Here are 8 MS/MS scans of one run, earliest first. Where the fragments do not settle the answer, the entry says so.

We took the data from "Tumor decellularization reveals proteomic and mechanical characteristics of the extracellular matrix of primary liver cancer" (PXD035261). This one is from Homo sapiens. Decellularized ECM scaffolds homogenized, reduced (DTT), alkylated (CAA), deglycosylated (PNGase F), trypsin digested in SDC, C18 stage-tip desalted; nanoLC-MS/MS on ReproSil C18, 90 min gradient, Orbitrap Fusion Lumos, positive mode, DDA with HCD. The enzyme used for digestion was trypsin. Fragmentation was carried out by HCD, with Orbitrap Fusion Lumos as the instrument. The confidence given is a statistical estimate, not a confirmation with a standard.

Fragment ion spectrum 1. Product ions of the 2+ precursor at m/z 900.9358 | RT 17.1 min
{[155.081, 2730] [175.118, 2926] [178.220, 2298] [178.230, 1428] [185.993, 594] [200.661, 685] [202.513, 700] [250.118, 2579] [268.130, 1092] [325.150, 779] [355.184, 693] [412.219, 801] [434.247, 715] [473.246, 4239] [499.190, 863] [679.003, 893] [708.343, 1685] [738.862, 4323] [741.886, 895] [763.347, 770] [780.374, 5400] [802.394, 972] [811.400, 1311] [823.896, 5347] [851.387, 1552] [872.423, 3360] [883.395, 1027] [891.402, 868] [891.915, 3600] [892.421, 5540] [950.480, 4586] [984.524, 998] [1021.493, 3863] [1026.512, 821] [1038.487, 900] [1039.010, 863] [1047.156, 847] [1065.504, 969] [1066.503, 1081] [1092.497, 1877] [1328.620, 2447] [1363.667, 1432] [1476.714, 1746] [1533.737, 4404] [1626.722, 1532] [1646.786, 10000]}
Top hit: GPP(+15.99)GP(+15.99)P(+15.99)GKDGLP(+15.99)GHP(+15.99)GQR
Match confidence: 75%
Neutral mass: 1799.857 Da
Annotated peaks: {"175.118": "y1+", "473.246": "y4+", "780.374": "y7+", "950.480": "y9+", "1065.504": "y10+", "1363.667": "y13+", "1476.714": "y14+", "738.862": "y14++", "1533.737": "y15+", "1646.786": "y16+", "823.896": "y16++", "872.423": "y17++", "155.081": "b2+", "268.130": "b3+", "325.150": "b4+", "851.387": "b9+", "1021.493": "b11+", "1328.620": "b14+", "763.347": "y7-NH3+", "250.118": "b3-H2O+", "892.421": "precursor-NH3++", "412.219": "P(+15.99)P(+15.99)GK internal", "1066.503": "y10+ 13C"}

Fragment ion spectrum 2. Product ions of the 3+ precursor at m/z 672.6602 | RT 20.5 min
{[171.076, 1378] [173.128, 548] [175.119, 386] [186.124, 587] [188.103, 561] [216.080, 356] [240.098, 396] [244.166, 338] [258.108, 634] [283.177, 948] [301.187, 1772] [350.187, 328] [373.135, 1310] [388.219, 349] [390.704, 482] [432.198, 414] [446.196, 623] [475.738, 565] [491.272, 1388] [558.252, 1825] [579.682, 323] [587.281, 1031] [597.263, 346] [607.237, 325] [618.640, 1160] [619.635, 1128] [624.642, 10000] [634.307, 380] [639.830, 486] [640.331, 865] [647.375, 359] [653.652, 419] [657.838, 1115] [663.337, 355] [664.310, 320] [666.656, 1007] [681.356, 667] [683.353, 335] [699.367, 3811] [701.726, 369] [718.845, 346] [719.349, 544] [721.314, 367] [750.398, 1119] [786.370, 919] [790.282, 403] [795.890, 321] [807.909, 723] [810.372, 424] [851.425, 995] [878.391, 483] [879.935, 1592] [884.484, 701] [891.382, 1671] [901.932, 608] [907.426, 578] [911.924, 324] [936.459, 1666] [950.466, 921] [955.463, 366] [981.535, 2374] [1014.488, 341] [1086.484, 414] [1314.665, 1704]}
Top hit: GSP(+15.99)GSDGKP(+15.99)GYPGKP(+15.99)GLDGPK
Match confidence: 75%
Neutral mass: 2014.959 Da
Annotated peaks: {"244.166": "y2+", "301.187": "y3+", "699.367": "y7+", "350.187": "y7++", "884.484": "y9+", "981.535": "y10+", "491.272": "y10++", "1314.665": "y13+", "657.838": "y13++", "750.398": "y15++", "807.909": "y16++", "851.425": "y17++", "879.935": "y18++", "936.459": "y19++", "624.642": "y19+++", "653.652": "y20+++", "258.108": "b3+", "283.177": "y3-H2O+", "681.356": "y7-H2O+", "240.098": "b3-H2O+", "878.391": "b19-NH3++", "666.656": "precursor-H2O+++", "373.135": "P(+15.99)GSD internal", "558.252": "P(+15.99)GSDGK internal"}

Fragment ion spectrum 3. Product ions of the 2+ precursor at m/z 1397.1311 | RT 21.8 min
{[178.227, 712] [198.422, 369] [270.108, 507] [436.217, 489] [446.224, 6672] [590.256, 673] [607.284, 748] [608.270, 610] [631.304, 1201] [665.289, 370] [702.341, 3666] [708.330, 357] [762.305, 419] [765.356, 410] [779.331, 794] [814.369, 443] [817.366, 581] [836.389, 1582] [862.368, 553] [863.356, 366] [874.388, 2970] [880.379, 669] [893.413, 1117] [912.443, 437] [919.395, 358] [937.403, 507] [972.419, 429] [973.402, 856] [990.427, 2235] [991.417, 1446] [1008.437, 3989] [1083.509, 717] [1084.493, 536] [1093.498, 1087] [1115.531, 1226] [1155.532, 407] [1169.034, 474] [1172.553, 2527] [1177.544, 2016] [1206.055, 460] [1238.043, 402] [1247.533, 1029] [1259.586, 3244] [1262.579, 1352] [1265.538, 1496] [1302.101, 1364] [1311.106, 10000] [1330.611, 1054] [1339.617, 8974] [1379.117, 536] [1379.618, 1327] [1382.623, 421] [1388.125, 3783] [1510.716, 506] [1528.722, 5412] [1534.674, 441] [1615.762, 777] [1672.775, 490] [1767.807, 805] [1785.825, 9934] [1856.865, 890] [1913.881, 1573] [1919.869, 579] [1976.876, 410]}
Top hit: DGPP(+15.99)GPAGNTGAP(+15.99)GSP(+15.99)GVSGP(+15.99)KGDAGQP(+15.99)GEK
Match confidence: 75%
Neutral mass: 2792.248 Da
Annotated peaks: {"446.224": "y4+", "631.304": "y6+", "702.341": "y7+", "817.366": "y8+", "874.388": "y9+", "1115.531": "y11+", "1172.553": "y12+", "1259.586": "y13+", "1528.722": "y16+", "1615.762": "y17+", "1672.775": "y18+", "1785.825": "y19+", "893.413": "y19++", "1856.865": "y20+", "1913.881": "y21+", "1093.498": "y24++", "1177.544": "y26++", "1206.055": "y27++", "1262.579": "y28++", "1311.106": "y29++", "1339.617": "y30++", "270.108": "b3+", "608.270": "b7+", "665.289": "b8+", "779.331": "b9+", "880.379": "b10+", "937.403": "b11+", "1008.437": "b12+", "1265.538": "b15+", "1534.674": "b18+", "1919.869": "b22+", "1976.876": "b23+", "1155.532": "y12-NH3+", "1510.716": "y16-H2O+", "1767.807": "y19-H2O+", "1084.493": "y24-H2O++", "1169.034": "y26-NH3++", "1302.101": "y29-H2O++", "1330.611": "y30-H2O++", "590.256": "b7-H2O+", "762.305": "b9-NH3+", "862.368": "b10-H2O+", "863.356": "b10-NH3+", "919.395": "b11-H2O+", "990.427": "b12-H2O+", "991.417": "b12-NH3+", "1247.533": "b15-H2O+", "1388.125": "precursor-H2O++", "436.217": "PP(+15.99)GPA internal"}

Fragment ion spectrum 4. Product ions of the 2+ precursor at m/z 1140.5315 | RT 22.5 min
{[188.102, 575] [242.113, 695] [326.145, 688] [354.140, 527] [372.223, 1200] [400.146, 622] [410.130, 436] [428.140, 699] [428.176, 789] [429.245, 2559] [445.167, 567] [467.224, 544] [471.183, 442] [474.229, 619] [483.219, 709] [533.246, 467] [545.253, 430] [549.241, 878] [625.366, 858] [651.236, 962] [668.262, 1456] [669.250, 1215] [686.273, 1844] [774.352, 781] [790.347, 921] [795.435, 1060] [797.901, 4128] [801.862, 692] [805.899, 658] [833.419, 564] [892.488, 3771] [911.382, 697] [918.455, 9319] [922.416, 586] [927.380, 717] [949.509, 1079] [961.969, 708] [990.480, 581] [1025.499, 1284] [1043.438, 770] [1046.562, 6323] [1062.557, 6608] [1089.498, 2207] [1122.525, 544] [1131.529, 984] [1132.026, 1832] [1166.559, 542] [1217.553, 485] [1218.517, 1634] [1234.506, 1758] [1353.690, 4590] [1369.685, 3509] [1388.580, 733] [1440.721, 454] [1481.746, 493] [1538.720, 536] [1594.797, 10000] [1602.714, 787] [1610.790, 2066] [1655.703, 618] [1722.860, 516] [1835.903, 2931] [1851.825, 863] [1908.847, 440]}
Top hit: GENGSP(+15.99)GAP(+15.99)GAP(+15.99)GHPGPP(+15.99)GPVGPAGK
Match confidence: 35%
Other possibilities: GENGSP(+15.99)GAP(+15.99)GAPGHP(+15.99)GPP(+15.99)GPVGPAGK 20%; GENGSP(+15.99)GAPGAP(+15.99)GHP(+15.99)GPP(+15.99)GPVGPAGK 20%
Neutral mass: 2279.048 Da
Annotated peaks for the first candidate: {"372.223": "y4+", "429.245": "y5+", "625.366": "y7+", "795.435": "y9+", "892.488": "y10+", "949.509": "y11+", "1046.562": "y12+", "1353.690": "y15+", "1481.746": "y17+", "1594.797": "y18+", "797.901": "y18++", "833.419": "y19++", "1722.860": "y20+", "1835.903": "y21+", "918.455": "y21++", "961.969": "y22++", "990.480": "y23++", "445.167": "b5+", "686.273": "b8+", "927.380": "b11+", "1234.506": "b14+", "1388.580": "b16+", "1655.703": "b19+", "1851.825": "b21+", "1908.847": "b22+", "428.140": "b5-NH3+", "668.262": "b8-H2O+", "669.250": "b8-NH3+", "1131.529": "precursor-H2O++", "1132.026": "precursor-NH3++", "242.113": "P(+15.99)GA internal", "483.219": "P(+15.99)GAP(+15.99)GA internal", "549.241": "P(+15.99)GAP(+15.99)GH internal"}

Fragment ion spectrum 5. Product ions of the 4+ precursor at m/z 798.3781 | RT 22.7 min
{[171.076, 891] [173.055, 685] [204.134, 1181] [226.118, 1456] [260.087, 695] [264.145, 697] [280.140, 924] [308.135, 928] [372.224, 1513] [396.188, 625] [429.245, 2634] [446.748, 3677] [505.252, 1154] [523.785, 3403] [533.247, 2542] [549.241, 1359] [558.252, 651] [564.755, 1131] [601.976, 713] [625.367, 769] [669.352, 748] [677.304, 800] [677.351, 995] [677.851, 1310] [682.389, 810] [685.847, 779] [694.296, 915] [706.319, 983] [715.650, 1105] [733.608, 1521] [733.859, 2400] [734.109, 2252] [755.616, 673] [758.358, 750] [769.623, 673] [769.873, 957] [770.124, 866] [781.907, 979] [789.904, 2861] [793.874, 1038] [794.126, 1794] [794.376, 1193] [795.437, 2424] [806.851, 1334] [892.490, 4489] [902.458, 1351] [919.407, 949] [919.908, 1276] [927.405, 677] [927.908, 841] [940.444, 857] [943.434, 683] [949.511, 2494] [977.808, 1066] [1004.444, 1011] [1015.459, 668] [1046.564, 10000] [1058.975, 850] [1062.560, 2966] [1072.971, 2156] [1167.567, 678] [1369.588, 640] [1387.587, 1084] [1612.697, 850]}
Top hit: DGSP(+15.99)GGKGDRGENGSPGAP(+15.99)GAPGHPGPP(+15.99)GPVGPAGK
Match confidence: 35%
Other possibilities: DGSP(+15.99)GGKGDRGENGSPGAPGAP(+15.99)GHPGPP(+15.99)GPVGPAGK 30%
Neutral mass: 3189.483 Da
Annotated peaks for the first candidate: {"204.134": "y2+", "372.224": "y4+", "429.245": "y5+", "625.367": "y7+", "682.389": "y8+", "795.437": "y9+", "892.490": "y10+", "446.748": "y10++", "949.511": "y11+", "1046.564": "y12+", "523.785": "y12++", "669.352": "y15++", "789.904": "y18++", "902.458": "y21++", "601.976": "y21+++", "977.808": "y33+++", "733.608": "y33++++", "769.623": "y35++++", "173.055": "b2+", "260.087": "b3+", "1387.587": "b15+", "694.296": "b15++", "1612.697": "b18+", "806.851": "b18++", "927.405": "b21++", "1004.444": "b23++", "1072.971": "b24++", "715.650": "b24+++", "1015.459": "b35+++", "793.874": "precursor-H2O++++", "794.126": "precursor-NH3++++", "171.076": "P(+15.99)G internal", "226.118": "PGA internal", "396.188": "PGAP(+15.99)G internal", "533.247": "P(+15.99)GAPGH internal", "733.859": "y33++++ 13C", "734.109": "y33++++ 13C2", "769.873": "y35++++ 13C", "770.124": "y35++++ 13C2", "794.376": "precursor-NH3++++ 13C", "927.908": "b21++ 13C"}

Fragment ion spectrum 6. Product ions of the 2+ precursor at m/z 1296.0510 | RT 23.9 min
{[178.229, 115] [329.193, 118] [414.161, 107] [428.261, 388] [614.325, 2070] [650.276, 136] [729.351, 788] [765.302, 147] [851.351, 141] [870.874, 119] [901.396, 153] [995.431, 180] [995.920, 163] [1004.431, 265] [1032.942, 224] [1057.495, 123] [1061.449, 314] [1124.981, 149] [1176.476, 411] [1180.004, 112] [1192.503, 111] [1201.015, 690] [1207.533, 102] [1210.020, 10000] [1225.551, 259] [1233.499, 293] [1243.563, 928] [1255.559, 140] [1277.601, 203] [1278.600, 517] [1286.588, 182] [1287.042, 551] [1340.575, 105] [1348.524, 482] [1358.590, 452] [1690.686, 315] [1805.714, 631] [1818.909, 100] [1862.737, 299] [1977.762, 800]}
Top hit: GDP(+15.99)GPSGPP(+15.99)GPP(+15.99)GDDGERGDDGEVGPR
Match confidence: 35%
Neutral mass: 2590.087 Da
Annotated peaks: {"329.193": "y3+", "428.261": "y4+", "614.325": "y6+", "729.351": "y7+", "901.396": "y9+", "1057.495": "y10+", "1243.563": "y12+", "1358.590": "y13+", "870.874": "y17++", "1004.431": "y20++", "1032.942": "y21++", "1124.981": "y23++", "1210.020": "y25++", "851.351": "b10+", "1061.449": "b12+", "1233.499": "b14+", "1348.524": "b15+", "1690.686": "b18+", "1862.737": "b20+", "1977.762": "b21+", "1225.551": "y12-H2O+", "1340.575": "y13-H2O+", "995.431": "y20-H2O++", "995.920": "y20-NH3++", "1201.015": "y25-H2O++", "1287.042": "precursor-H2O++"}

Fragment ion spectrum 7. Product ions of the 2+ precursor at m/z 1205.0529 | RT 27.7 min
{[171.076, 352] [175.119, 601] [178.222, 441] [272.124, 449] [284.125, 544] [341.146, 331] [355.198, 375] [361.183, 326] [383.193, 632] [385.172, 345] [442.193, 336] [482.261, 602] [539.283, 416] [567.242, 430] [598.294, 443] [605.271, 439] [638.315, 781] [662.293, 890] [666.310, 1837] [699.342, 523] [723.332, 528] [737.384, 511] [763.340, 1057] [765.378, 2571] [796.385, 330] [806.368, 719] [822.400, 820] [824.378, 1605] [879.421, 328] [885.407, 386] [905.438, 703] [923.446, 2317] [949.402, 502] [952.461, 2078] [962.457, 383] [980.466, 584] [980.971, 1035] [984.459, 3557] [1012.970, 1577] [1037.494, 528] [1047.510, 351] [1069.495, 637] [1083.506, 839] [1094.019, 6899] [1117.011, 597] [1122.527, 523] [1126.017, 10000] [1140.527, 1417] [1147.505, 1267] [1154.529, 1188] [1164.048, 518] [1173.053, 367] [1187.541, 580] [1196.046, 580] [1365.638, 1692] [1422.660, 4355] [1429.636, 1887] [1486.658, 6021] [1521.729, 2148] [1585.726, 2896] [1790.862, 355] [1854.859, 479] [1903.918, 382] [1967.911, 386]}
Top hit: TGP(+15.99)P(+15.99)GP(+15.99)P(+15.99)GVVGPQGPTGETGPM(+15.99)GER
Match confidence: 55%
Other possibilities: TGP(+15.99)P(+15.99)GP(+15.99)P(+15.99)GVVGPQGPTGETGP(+15.99)MGER 20%
Neutral mass: 2408.091 Da
Annotated peaks for the first candidate: {"175.119": "y1+", "361.183": "y3+", "605.271": "y5+", "662.293": "y6+", "763.340": "y7+", "949.402": "y9+", "1147.505": "y11+", "1429.636": "y14+", "1486.658": "y15+", "1585.726": "y16+", "1854.859": "y19+", "1967.911": "y20+", "984.459": "y20++", "1012.970": "y21++", "1069.495": "y22++", "1126.017": "y23++", "1154.529": "y24++", "272.124": "b3+", "385.172": "b4+", "442.193": "b5+", "824.378": "b9+", "923.446": "b10+", "980.466": "b11+", "598.294": "y6-CH4SO+", "699.342": "y7-CH4SO+", "885.407": "y9-CH4SO+", "1083.506": "y11-CH4SO+", "1140.527": "y12-CH4SO+", "1365.638": "y14-CH4SO+", "1422.660": "y15-CH4SO+", "1521.729": "y16-CH4SO+", "1790.862": "y19-CH4SO+", "1903.918": "y20-CH4SO+", "952.461": "y20-CH4SO++", "980.971": "y21-CH4SO++", "1037.494": "y22-CH4SO++", "1094.019": "y23-CH4SO++", "1117.011": "y23-H2O++", "1122.527": "y24-CH4SO++", "806.368": "b9-H2O+", "905.438": "b10-H2O+", "962.457": "b11-H2O+", "796.385": "a9+", "1173.053": "precursor-CH4SO++", "1196.046": "precursor-H2O++", "171.076": "GP(+15.99) internal", "284.125": "GP(+15.99)P(+15.99) internal", "341.146": "GP(+15.99)P(+15.99)G internal", "383.193": "P(+15.99)P(+15.99)GV internal", "482.261": "P(+15.99)P(+15.99)GVV internal", "539.283": "P(+15.99)P(+15.99)GVVG internal", "567.242": "P(+15.99)P(+15.99)GP(+15.99)P(+15.99)G internal"}

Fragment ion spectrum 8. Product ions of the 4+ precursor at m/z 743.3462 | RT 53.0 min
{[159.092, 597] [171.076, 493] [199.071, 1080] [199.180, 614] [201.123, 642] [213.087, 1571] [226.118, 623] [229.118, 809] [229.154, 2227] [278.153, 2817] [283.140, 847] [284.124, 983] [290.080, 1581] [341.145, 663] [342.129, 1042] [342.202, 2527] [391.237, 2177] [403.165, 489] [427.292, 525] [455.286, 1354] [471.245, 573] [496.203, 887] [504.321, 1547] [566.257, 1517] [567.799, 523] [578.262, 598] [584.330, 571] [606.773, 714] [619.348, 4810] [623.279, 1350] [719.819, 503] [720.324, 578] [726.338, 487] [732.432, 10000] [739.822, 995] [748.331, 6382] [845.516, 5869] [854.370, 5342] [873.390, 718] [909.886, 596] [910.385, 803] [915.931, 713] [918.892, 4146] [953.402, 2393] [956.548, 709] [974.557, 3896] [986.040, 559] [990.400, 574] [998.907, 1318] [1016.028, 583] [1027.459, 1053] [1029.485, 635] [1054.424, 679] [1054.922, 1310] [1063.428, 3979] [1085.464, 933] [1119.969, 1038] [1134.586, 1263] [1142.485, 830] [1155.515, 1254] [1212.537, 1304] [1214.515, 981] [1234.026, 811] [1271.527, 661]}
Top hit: GPEGPQGPP(+15.99)GHQGP(+15.99)P(+15.99)GPDEC(+57.02)EILDIIMK
Match confidence: 60%
Neutral mass: 2969.356 Da
Annotated peaks: {"278.153": "y2+", "391.237": "y3+", "504.321": "y4+", "619.348": "y5+", "732.432": "y6+", "845.516": "y7+", "974.557": "y8+", "1134.586": "y9+", "567.799": "y9++", "284.124": "b3+", "341.145": "b4+", "566.257": "b6+", "623.279": "b7+", "720.324": "b8+", "1027.459": "b11+", "1155.515": "b12+", "578.262": "b12++", "1212.537": "b13+", "606.773": "b13++", "719.819": "b15++", "748.331": "b16++", "854.370": "b18++", "918.892": "b19++", "998.907": "b20++", "1063.428": "b21++", "1119.969": "b22++", "1234.026": "b24++", "956.548": "y8-H2O+", "739.822": "b16-NH3++", "909.886": "b19-H2O++", "910.385": "b19-NH3++", "990.400": "b20-NH3++", "1054.424": "b21-H2O++", "1054.922": "b21-NH3++", "171.076": "P(+15.99)G internal", "201.123": "LD-CO internal", "213.087": "PD internal", "226.118": "PQ internal", "229.118": "LD internal", "283.140": "GPQ internal", "290.080": "EC(+57.02) internal", "342.129": "PDE internal", "342.202": "ILD internal", "403.165": "C(+57.02)EI internal", "455.286": "ILDI internal", "471.245": "EILD internal", "496.203": "P(+15.99)P(+15.99)GPD internal"}